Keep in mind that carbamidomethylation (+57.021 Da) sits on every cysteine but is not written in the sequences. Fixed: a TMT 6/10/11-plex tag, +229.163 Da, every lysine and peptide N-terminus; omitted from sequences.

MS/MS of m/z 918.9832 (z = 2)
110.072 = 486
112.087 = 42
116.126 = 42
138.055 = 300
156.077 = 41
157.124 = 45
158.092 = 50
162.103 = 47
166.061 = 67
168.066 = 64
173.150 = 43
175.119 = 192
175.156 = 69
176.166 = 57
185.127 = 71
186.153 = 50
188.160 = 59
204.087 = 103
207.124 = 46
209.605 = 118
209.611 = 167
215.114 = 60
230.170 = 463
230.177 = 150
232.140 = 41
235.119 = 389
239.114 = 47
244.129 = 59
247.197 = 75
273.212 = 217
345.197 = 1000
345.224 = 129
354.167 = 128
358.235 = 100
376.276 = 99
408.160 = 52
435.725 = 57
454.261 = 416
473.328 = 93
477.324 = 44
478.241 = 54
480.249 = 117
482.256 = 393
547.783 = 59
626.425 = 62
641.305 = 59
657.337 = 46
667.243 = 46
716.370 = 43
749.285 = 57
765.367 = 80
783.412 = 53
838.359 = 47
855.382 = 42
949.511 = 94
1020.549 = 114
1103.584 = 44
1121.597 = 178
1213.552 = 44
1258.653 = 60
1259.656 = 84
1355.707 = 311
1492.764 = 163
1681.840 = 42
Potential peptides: {"DHPHTAAYLQELGR": "99%"}
Elemental formula: C78[13C]4H126N23[15N]O24
Mass error: +2.0 ppm
Explained intensity: 62%
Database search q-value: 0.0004
Observed mass: 1835.952 Da
Residues the ladder does not order: Y8-E11
Assigned peaks:
110.072 = 486 = imm H
112.087 = 42 = imm R-NH3
116.126 = 42 = ?
138.055 = 300 = ?
156.077 = 41 = ?
157.124 = 45 = ?
158.092 = 50 = y(1)-NH3
162.103 = 47 = ?
166.061 = 67 = ?
168.066 = 64 = ?
173.150 = 43 = ?
175.119 = 192 = y(1)
175.156 = 69 = ?
176.166 = 57 = ?
185.127 = 71 = ?
186.153 = 50 = ?
188.160 = 59 = ?
204.087 = 103 = ?
207.124 = 46 = internal HP-CO
209.605 = 118 = ?
209.611 = 167 = ?
215.114 = 60 = y(2)-NH3
230.170 = 463 = cleaved tag
230.177 = 150 = ?
232.140 = 41 = y(2)
235.119 = 389 = internal HP
239.114 = 47 = internal HT
244.129 = 59 = internal TAA
247.197 = 75 = ?
273.212 = 217 = ?
345.197 = 1000 = b(1)
345.224 = 129 = y(3)
354.167 = 128 = ?
358.235 = 100 = ?
376.276 = 99 = ?
408.160 = 52 = ?
435.725 = 57 = ?
454.261 = 416 = a(2)
473.328 = 93 = ?
477.324 = 44 = ?
478.241 = 54 = internal PHTAA
480.249 = 117 = b(7)++
482.256 = 393 = b(2)
547.783 = 59 = ?
626.425 = 62 = ?
641.305 = 59 = internal PHTAAY
657.337 = 46 = ?
667.243 = 46 = ?
716.370 = 43 = b(4)
749.285 = 57 = ?
765.367 = 80 = ?
783.412 = 53 = ?
838.359 = 47 = ?
855.382 = 42 = ?
949.511 = 94 = y(8)
1020.549 = 114 = y(9)
1103.584 = 44 = y(10)-H2O
1121.597 = 178 = y(10)
1213.552 = 44 = ?
1258.653 = 60 = y(11)
1259.656 = 84 = y(11) M+1
1355.707 = 311 = y(12)
1492.764 = 163 = ?
1681.840 = 42 = ?

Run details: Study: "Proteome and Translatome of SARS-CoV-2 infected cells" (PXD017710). In terms of species, the sample is from Homo sapiens. Recorded for this sample: run type: fraction series; material: cells; fraction: 3. The sample was digested using trypsin. Acquisition: HCD on Q Exactive HF.